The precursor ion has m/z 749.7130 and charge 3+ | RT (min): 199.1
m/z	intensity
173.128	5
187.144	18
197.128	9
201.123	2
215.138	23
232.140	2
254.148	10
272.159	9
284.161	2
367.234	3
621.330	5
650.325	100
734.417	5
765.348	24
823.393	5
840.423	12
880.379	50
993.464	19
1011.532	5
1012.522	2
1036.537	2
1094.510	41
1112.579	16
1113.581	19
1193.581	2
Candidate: ANDQQLGLLTVTLDDPTGYGR, 0.90
Modified residues: none
Chemical formula: C96H155N27O35
Calculated mass: 2246.1179 Da
Error: -0.3 ppm
Share of listed intensity explained: 81%
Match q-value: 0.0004
Protein match: Bifunctional protein GlmU (glmU, Q88BX6)
Protein positions: 117-137
Protein's organism: Pseudomonas putida
Observed mass: 2246.117 Da
Residues the ladder does not order: A1-L8, L9-T10, P16-Y19, G20-R21
Matched peaks: 232.14 (y2) | 650.33 (y6) | 765.35 (y7) | 880.38 (y8) | 993.46 (y9) | 1094.51 (y10) | 1193.58 (y11) | 840.42 (b8) | 823.39 (b8-NH3) | 1036.54 (b10-H2O) | 173.13 (int(TV-CO)) | 187.14 (int(LT-CO)) | 197.13 (int(LT-H2O)) | 201.12 (int(TV)) | 215.14 (int(LT))

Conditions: Source species: Pseudomonas putida KT2440. Conditions of this sample: strain: PaW85 (KT2440 isogenic); material: whole cells; genotype: wild type; medium: M9 glucose + casamino acids; time: mid-log phase. Proteolysis was carried out with trypsin. Acquisition was done on LTQ Orbitrap XL.